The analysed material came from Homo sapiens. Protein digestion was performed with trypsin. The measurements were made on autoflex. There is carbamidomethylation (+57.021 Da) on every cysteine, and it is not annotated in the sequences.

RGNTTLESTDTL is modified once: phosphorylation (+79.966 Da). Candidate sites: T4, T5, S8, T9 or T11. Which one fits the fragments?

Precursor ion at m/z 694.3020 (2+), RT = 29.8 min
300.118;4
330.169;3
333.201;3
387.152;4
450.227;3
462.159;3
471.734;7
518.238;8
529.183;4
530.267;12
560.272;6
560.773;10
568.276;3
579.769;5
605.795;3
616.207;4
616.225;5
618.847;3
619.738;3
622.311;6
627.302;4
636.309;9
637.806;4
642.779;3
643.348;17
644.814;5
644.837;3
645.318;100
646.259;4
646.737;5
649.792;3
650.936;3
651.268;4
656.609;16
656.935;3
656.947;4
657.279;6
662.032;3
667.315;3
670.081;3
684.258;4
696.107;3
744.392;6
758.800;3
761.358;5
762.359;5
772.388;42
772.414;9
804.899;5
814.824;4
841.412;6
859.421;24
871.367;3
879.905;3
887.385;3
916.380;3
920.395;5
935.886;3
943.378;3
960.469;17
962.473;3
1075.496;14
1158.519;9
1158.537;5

The modification lies on T11, hence RGNTTLESTDT[Phospho]L. Placement on T11 fits b9 at 960.469 and b10 at 1075.496; placement on T9 does not. The observation of b8 at 859.421, b9 at 960.469 and b10 at 1075.496 is consistent with T11 and inconsistent with S8. ion(s): b7 at 772.388, b8 at 859.421 and b9 at 960.469 | fits: T11 | does not fit: T5.

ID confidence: 99%
Assignments: y4 529.183; y5 616.225; b5 530.267; b6 643.348; b7 772.388; b8 859.421; b9 960.469; b10 1075.496; y3-H3PO4 330.169; y5-H3PO4 518.238; y9-H3PO4 962.473; b8-H2O 841.412; b9-H2O 2+ 471.734; b11-H3PO4 1158.537; b11-H3PO4 2+ 579.769; a7 744.392; prec-H3PO4 2+ 645.318